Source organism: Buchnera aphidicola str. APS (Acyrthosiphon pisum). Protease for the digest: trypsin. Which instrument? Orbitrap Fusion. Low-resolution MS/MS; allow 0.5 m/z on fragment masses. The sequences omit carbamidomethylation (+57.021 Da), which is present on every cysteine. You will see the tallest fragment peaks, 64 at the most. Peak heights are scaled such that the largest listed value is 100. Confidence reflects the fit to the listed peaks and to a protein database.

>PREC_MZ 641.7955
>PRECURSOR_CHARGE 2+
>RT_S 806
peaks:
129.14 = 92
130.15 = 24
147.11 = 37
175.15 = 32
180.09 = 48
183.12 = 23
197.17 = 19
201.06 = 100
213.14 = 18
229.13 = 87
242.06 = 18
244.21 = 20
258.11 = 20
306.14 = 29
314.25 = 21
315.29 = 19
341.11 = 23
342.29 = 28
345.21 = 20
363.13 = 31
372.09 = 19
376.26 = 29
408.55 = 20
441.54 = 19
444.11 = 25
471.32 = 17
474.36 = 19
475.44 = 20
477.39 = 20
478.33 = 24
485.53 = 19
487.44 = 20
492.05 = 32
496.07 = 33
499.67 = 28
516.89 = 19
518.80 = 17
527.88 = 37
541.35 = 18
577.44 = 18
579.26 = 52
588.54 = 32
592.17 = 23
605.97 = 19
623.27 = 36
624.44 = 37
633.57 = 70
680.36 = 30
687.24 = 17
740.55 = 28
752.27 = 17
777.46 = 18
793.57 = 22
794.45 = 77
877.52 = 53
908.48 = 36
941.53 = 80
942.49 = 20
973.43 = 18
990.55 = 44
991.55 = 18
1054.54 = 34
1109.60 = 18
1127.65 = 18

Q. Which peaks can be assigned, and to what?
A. 147.11 y1 +K | 363.13 y3 +SE | 492.05 y4 +E | 579.26 y5 +S | 680.36 y6 +T | 794.45 y7 +N | 941.53 y8 +M[Oxidation] | 1054.54 y9 +I | 527.88 y9++ | 229.13 b2 +VE | 342.29 b3 +I | 129.14 y1-H2O | 258.11 y2-H2O | 345.21 y3-H2O | 687.24 b6-NH3 | 201.06 a2 | 314.25 a3 | 471.32 b4-H2O or y8++ | 942.49 y8 13C

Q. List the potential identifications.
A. VEIM[Oxidation]NTSESEK
Assignment confidence: 0.99
Competing matches: none

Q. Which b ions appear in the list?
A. b2 and b3.